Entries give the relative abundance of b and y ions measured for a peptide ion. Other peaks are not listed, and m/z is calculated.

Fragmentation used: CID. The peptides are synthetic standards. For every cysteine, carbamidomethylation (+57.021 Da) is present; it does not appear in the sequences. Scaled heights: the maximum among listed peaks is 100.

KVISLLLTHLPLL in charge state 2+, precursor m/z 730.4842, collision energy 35
```text
245.186; 2 (y2)
341.255; 3 (b3)
342.239; 34 (y3)
428.287; 2 (b4)
455.323; 10 (y4)
503.326; 6 (b9^2+)
541.371; 9 (b5)
559.868; 11 (b10^2+)
592.382; 9 (y5)
608.395; 23 (b11^2+)
616.902; 3 (y11^2+)
654.455; 13 (b6)
664.937; 90 (b12^2+)
666.437; 5 (y12^2+)
693.429; 13 (y6)
767.539; 15 (b7)
806.513; 12 (y7)
868.587; 9 (b8)
919.598; 15 (y8)
1005.646; 15 (b9)
1032.682; 3 (y9)
1118.730; 100 (b10)
1119.714; 53 (y10)
1232.798; 12 (y11)
1331.866; 6 (y12)
```

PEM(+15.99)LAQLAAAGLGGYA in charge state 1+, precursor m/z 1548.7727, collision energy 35
```text
487.222; 3 (b4)
558.259; 8 (b5)
608.304; 3 (y7)
679.341; 2 (y8)
686.318; 15 (b6)
750.378; 2 (y9)
799.402; 21 (b7)
863.462; 4 (y10)
870.439; 27 (b8)
941.476; 42 (b9)
991.521; 6 (y11)
1012.513; 62 (b10)
1062.558; 3 (y12)
1069.535; 34 (b11)
1175.642; 9 (y13)
1182.619; 55 (b12)
1239.640; 27 (b13)
1296.662; 23 (b14)
1322.677; 2 (y14)
1459.725; 100 (b15)
```

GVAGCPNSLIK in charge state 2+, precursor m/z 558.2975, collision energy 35
```text
228.134; 7 (b3)
260.197; 3 (y2)
285.156; 5 (b4)
336.208; 2 (y6^2+)
373.281; 2 (y3)
416.223; 7 (y7^2+)
445.186; 34 (b5)
460.313; 3 (y4)
480.253; 100 (y9^2+)
529.787; 6 (y10^2+)
542.239; 2 (b6)
656.282; 2 (b7)
671.409; 79 (y6)
743.314; 1 (b8)
831.439; 18 (y7)
856.398; 4 (b9)
888.461; 34 (y8)
959.498; 22 (y9)
969.482; 14 (b10)
```

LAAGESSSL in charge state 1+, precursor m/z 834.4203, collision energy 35
```text
256.166; 4 (b3)
306.166; 3 (y3)
313.187; 2 (b4)
393.198; 5 (y4)
442.230; 29 (b5)
522.241; 7 (y5)
529.262; 21 (b6)
579.262; 30 (y6)
616.294; 34 (b7)
650.299; 100 (y7)
703.326; 61 (b8)
721.336; 17 (y8)
```

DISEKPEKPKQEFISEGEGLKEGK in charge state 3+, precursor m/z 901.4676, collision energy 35
```text
316.150; 2 (b3)
333.177; 2 (y3)
445.193; 3 (b4)
461.272; 4 (y4)
573.288; 2 (b5)
574.356; 2 (y5)
576.817; 3 (b10^2+)
631.377; 10 (y6)
640.846; 2 (b11^2+)
647.338; 1 (y12^2+)
670.341; 1 (b6)
705.367; 6 (b12^2+)
711.859; 2 (y13^2+)
760.420; 2 (y7)
775.888; 1 (y14^2+)
778.901; 9 (b13^2+)
799.383; 6 (b7)
817.441; 17 (y8)
835.443; 26 (b14^2+)
839.936; 2 (y15^2+)
878.959; 7 (b15^2+)
888.462; 9 (y16^2+)
927.478; 5 (b8)
943.481; 14 (b16^2+)
946.484; 6 (y9)
952.510; 13 (y17^2+)
971.991; 3 (b17^2+)
1017.031; 4 (y18^2+)
1033.516; 29 (y10)
1036.513; 9 (b18^2+)
1065.557; 100 (y19^2+)
1121.566; 16 (b20^2+)
1129.605; 17 (y20^2+)
1146.600; 10 (y11)
1152.626; 3 (b10)
1185.613; 13 (b21^2+)
1194.126; 2 (y21^2+)
1237.642; 11 (y22^2+)
1250.134; 14 (b22^2+)
1278.645; 4 (b23^2+)
1293.668; 7 (y12)
1294.184; 5 (y23^2+)
1422.711; 4 (y13)
1550.770; 1 (y14)
1669.880; 2 (b14)
1775.917; 2 (y16)
```

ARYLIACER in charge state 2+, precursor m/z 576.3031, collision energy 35
```text
175.119; 36 (y1)
228.146; 18 (b2)
252.650; 2 (b4^2+)
304.162; 7 (y2)
324.660; 3 (y5^2+)
344.711; 2 (b6^2+)
391.209; 5 (b3)
462.734; 1 (y7^2+)
464.192; 16 (y3)
504.293; 19 (b4)
535.229; 63 (y4)
540.785; 5 (y8^2+)
617.377; 43 (b5)
648.313; 51 (y5)
688.414; 34 (b6)
761.397; 44 (y6)
848.445; 20 (b7)
924.461; 100 (y7)
977.487; 83 (b8)
```

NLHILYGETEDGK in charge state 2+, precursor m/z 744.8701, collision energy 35
```text
319.161; 3 (y3)
365.193; 20 (b3)
478.277; 22 (b4)
549.251; 7 (y5)
591.361; 21 (b5)
631.307; 100 (y11^2+)
678.294; 3 (y6)
687.849; 6 (y12^2+)
735.316; 30 (y7)
754.425; 12 (b6)
811.446; 2 (b7)
898.379; 37 (y8)
940.489; 6 (b8)
1011.463; 64 (y9)
1041.536; 1 (b9)
1124.547; 34 (y10)
1170.579; 3 (b10)
1261.606; 8 (y11)
1285.606; 10 (b11)
1342.627; 1 (b12)
```

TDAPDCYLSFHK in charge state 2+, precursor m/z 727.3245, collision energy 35
```text
217.082; 2 (b2)
284.172; 2 (y2)
288.119; 3 (b3)
431.240; 2 (y3)
477.729; 2 (y7^2+)
500.199; 3 (b5)
518.272; 11 (y4)
535.242; 3 (y8^2+)
583.769; 67 (y9^2+)
619.287; 100 (y10^2+)
631.356; 5 (y5)
676.801; 3 (y11^2+)
794.420; 4 (y6)
936.377; 5 (b8)
954.450; 10 (y7)
1023.409; 1 (b9)
1069.477; 4 (y8)
1166.530; 18 (y9)
1237.567; 2 (y10)
1307.536; 4 (b11)
```